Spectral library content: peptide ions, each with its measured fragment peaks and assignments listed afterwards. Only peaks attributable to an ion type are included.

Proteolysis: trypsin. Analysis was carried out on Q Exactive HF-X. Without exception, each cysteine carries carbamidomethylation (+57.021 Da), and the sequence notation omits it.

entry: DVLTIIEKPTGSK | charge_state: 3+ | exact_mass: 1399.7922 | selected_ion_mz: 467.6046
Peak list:
(129.102, 225) y1-H2O
(147.113, 163) y1
(187.108, 999) a2
(215.102, 183) b2
(430.247, 107) y8 2+
(486.788, 148) y9 2+
(489.266, 213) y5
(537.315, 149) y10 2+
(593.857, 158) y11 2+
(617.356, 117) y6
(746.402, 187) y7
(859.485, 183) y8
(972.566, 177) y9
How sure: secure